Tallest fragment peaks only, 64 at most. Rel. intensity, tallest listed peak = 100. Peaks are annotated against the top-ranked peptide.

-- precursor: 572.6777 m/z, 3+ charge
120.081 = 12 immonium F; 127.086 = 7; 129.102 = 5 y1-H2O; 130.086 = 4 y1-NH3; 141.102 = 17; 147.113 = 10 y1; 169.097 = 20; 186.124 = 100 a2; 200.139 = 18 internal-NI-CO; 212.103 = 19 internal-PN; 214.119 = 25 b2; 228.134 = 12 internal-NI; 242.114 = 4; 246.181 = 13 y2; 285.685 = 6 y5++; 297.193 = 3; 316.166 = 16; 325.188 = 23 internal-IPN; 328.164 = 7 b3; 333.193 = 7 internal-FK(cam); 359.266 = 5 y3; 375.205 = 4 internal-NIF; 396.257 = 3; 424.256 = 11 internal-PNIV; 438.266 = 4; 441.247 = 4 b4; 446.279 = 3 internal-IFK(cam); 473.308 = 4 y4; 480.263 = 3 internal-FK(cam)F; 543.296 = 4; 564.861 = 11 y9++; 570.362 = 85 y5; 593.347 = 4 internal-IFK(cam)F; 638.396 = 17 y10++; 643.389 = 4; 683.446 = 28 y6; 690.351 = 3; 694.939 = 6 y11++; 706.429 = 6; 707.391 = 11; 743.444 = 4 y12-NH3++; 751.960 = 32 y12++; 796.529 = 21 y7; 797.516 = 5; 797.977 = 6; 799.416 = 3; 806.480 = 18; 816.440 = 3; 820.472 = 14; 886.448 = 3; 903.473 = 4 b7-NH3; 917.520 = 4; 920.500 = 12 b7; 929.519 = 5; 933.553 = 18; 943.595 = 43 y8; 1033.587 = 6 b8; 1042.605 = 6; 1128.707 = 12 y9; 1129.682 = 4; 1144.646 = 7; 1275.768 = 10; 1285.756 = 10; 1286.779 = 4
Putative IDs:
- NVNIFK(cam)FIIPNIVK (high, 90%)
PTMs: carbamidomethylation on K6; Calculated monoisotopic mass: 1715.0134 Da; Precursor mass error: -1.2 ppm; Share of listed intensity explained: 72%; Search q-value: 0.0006; Protein: L-lactate dehydrogenase A chain (Ldha, P06151); Protein's organism: Mus musculus

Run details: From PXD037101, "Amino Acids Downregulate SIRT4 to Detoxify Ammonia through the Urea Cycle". Derived from Mus musculus. Experimental condition: material: liver; extract: carbamyl-lysine peptide immunoenrichment. The peptides result from digestion with trypsin. Setup: Orbitrap Fusion Lumos, HCD.